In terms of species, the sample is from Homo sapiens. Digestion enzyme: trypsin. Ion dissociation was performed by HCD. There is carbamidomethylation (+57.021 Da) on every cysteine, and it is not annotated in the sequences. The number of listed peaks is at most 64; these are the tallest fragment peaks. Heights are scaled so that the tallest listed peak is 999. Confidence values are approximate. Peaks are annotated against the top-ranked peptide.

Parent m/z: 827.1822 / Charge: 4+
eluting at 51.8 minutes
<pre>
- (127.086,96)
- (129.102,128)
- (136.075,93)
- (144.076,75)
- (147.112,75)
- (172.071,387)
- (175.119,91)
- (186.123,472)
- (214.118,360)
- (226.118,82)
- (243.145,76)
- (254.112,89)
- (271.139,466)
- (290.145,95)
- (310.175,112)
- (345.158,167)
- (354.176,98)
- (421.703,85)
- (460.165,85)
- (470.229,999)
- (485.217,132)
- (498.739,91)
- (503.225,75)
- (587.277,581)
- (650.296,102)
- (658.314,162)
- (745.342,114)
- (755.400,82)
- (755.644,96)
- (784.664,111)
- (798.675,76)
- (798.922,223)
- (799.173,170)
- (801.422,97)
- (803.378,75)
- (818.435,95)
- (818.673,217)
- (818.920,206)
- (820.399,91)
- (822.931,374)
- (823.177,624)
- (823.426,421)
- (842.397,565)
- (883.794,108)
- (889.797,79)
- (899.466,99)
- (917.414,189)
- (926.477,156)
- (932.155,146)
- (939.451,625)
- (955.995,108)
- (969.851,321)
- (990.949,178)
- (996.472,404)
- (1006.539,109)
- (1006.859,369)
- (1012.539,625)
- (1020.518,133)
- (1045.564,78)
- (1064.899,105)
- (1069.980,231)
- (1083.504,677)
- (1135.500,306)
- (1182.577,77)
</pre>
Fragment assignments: 129.102 [y1-H2O], 136.075 [Imm-Y], 144.076 [a2], 147.112 [y1], 172.071 [b2], 243.145 [a3], 254.112 [b3-NH3], 271.139 [b3], 310.175 [y2], 503.225 [int(NKEM)], 798.675 [y27⁴⁺], 798.922 [y27⁴⁺ iso1], 799.173 [y27⁴⁺ iso2], 822.931 [precursor-NH3⁴⁺], 823.177 [precursor-NH3⁴⁺ iso1], 823.426 [precursor-NH3⁴⁺ iso2], 932.155 [y23³⁺], 955.995 [y16²⁺], 969.851 [y24³⁺], 1006.539 [b9-H2O], 1012.539 [y25³⁺], 1020.518 [y17²⁺]
Best candidate: NGVQLQQQKNKEMEQLRLSLAEELSTYK (90%)
Mods: none
Formula: C141H237N41O48S
Theoretical neutral mass: 3304.7085 Da
Protein match: Syncoilin (SYNC, Q9H7C4)
Precursor neutral mass: 3304.700 Da
Stretches of unproven order: Q6-K11, M13-T26